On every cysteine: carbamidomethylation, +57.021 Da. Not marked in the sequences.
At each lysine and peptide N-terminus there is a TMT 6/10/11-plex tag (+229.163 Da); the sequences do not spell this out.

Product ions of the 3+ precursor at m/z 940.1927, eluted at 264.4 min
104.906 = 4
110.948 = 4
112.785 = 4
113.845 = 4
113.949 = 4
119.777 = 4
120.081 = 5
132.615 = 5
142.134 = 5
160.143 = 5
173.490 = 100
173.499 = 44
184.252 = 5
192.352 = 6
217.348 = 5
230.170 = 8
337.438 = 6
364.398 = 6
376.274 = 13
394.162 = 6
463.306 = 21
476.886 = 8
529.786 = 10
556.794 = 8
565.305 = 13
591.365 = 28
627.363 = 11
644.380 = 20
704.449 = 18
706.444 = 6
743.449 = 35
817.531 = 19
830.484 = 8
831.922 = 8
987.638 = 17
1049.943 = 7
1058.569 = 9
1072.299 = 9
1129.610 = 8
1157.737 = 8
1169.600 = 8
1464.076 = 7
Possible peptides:
1. ELTAVSNNAGVDNFGLGLLLQSK, probability 99%
Molecular formula: C119[13C]8H210N30[15N]2O39 | Calculated mass: 2817.5642 Da | Precursor mass error: -2.8 ppm | Bond coverage: 12 of 22 | Measured neutral mass: 2817.556 Da
Identified fragments:
120.081 imm(F)
230.170 whole tag
376.274 y1
463.306 y2
591.365 y3
644.380 b4
704.449 y4
743.449 b5
817.531 y5
830.484 b6
987.638 y7
1058.569 b8
1129.610 b9
1157.737 y9
1169.600 b10-NH3

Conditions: Origin (species): Sus scrofa domesticus. Conditions of this sample: strain: Large White; material: myocardial tissue. The sample was digested using trypsin. Precursors were fragmented using HCD; instrument: Orbitrap Fusion.